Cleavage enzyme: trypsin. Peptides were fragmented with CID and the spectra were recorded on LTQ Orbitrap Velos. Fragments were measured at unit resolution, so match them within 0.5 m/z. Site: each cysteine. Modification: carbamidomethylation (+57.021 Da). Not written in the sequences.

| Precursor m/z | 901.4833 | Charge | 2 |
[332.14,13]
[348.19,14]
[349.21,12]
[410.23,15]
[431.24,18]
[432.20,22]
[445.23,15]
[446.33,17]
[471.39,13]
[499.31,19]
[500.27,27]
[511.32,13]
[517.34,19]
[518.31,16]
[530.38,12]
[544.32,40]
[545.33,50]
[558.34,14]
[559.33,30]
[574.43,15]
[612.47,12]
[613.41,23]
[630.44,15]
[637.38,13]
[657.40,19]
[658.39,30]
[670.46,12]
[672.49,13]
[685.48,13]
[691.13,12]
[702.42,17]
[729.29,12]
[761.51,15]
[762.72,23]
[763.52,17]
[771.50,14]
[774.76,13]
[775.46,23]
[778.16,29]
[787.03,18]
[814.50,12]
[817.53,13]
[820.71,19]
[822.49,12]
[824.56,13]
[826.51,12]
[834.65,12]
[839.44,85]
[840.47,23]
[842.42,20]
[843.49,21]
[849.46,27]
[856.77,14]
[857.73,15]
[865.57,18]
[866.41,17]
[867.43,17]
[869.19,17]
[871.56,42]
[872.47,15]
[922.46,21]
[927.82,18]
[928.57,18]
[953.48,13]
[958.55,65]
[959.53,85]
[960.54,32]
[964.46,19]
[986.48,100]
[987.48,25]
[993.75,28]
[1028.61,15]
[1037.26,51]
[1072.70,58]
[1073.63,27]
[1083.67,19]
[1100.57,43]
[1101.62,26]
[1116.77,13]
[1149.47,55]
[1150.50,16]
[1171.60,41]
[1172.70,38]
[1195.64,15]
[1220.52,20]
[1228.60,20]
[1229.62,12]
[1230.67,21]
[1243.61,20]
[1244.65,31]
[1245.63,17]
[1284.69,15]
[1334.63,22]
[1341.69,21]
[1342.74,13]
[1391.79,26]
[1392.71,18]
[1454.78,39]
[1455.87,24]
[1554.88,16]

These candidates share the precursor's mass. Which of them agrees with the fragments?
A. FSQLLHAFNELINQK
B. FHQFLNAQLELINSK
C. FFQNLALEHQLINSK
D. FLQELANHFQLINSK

D, that is, FLQELANHFQLINSK. Matched ions (b and y): 0 for A, 7 for B, 9 for C and 14 for D.

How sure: firm
Ions assigned: 348.19 -> y3 | 500.27 -> b4-H2O | 574.43 -> y5 | 613.41 -> b5-H2O | 702.42 -> y6 or b6 | 771.50 -> y13++ | 849.46 -> y7 | 953.48 -> b8 | 986.48 -> y8 | 987.48 -> y8 isotope | 1100.57 -> y9 | 1101.62 -> y9 isotope | 1171.60 -> y10 | 1172.70 -> y10 isotope | 1228.60 -> b10 | 1229.62 -> b10 isotope | 1284.69 -> y11 | 1341.69 -> b11 | 1342.74 -> b11 isotope | 1454.78 -> b12 | 1455.87 -> b12 isotope